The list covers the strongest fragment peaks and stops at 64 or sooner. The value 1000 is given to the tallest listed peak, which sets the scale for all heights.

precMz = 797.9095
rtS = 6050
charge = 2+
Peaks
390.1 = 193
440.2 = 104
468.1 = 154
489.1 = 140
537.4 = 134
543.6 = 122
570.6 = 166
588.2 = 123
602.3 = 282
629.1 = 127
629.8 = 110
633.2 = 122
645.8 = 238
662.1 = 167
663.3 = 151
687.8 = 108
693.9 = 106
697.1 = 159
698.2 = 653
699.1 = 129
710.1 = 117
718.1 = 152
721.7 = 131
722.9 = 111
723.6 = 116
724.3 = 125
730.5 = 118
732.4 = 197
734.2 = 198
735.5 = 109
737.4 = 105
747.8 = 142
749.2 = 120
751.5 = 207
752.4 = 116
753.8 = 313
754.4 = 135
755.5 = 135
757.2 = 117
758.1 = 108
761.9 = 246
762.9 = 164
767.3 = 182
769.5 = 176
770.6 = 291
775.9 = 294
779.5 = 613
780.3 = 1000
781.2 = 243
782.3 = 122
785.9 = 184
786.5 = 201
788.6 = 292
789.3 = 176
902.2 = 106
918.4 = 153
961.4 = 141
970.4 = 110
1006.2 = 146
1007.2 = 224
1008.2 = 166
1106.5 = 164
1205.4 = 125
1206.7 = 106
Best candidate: [-17.0265]-QWGIDDVPVIVQDK
Conf.: 0.90
Mods: cyclisation to pyroglutamate on the N-terminus | Calculated monoisotopic mass: 1593.8039 Da | Share of listed intensity explained: 24% | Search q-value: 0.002 | Organism: Escherichia coli | Observed mass: 1593.804 Da
Labelled peaks: 390.1: y3; 468.1: b4; 489.1: y4; 602.3: y5; 698.2: b6; 699.1: b6 13C; 780.3: b7-NH3 or y7-H2O; 1106.5: b10; 1205.4: b11

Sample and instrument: The sample was taken from Escherichia coli. The sample: method: C18 nanoLC, Orbitrap Fusion Lumos, positive mode, DDA CID. Enzyme: trypsin. Fragmentation | CID. Fragment m/z values are accurate only to about 0.5.